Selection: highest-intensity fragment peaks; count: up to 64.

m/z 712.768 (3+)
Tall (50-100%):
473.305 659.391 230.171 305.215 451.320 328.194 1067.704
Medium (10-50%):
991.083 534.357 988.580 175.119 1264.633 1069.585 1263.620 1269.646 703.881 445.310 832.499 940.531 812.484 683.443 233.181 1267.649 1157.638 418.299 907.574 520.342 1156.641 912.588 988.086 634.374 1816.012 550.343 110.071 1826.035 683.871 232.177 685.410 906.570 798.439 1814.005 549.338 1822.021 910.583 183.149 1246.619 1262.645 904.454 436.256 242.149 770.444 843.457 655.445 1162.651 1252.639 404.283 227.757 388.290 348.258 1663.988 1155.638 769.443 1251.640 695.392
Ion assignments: cleaved tag at 305.22, a2 at 445.31, y1 at 451.32, b2 at 473.31, y4 2+ at 534.36, a4 at 655.45, b4 at 683.44, b5 at 812.48, y9 2+ at 832.50, y4 at 1067.70, b7 at 1069.59, y9 at 1663.99
Plausible peptides:
#1 (+304.21)-PAPIEQEPSK(+304.21)K(+304.21) | 99%
Monoisotopic mass: 2135.2772 Da | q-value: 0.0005 | From protein: Serine--tRNA ligase, cytoplasmic (SARS1, P49591) | Protein's organism: Homo sapiens | Neutral mass: 2135.282 Da

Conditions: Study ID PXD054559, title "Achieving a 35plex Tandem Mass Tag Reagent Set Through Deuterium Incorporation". Source species: Homo sapiens. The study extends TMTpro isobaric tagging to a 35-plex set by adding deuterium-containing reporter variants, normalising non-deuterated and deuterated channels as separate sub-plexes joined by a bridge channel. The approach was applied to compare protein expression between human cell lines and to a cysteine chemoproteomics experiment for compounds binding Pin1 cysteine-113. Recorded for this sample: material: cells. Peptides were generated by digestion with trypsin. Fragmentation type: HCD.